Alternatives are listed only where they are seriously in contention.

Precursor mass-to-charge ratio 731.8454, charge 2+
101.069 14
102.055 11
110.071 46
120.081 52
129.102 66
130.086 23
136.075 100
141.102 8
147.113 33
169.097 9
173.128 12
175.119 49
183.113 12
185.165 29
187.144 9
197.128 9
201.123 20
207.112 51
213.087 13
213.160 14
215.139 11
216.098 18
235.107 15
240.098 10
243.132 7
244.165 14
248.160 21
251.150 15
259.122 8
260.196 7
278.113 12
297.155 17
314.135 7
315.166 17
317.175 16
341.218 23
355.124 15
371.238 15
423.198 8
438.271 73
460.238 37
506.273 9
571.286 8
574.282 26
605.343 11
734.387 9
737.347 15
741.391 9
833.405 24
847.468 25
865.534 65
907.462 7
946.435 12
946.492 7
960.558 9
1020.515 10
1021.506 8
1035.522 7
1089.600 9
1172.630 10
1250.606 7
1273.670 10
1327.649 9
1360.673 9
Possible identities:
* SFYNTIYNPDTK	0.99
Modified residues: none
Formula: C67H95N15O22
Mass error: -0.9 ppm
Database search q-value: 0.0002
Taxon: Schistosoma mansoni
Annotation: 120.081 [imm F]; 129.102 [y1-H2O]; 130.086 [y1-NH3]; 136.075 [imm Y]; 147.113 [y1]; 207.112 [a2]; 235.107 [b2]; 248.160 [y2]; 314.135 [internal PDT]; 460.238 [y4]; 574.282 [y5]; 737.347 [y6]; 833.405 [y7-NH3]

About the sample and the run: Taxonomy: Schistosoma mansoni. The sample: material: male posterior third (back end); time: adult, 45 days after mouse infection; sex: male. The peptides come from proteins digested with trypsin.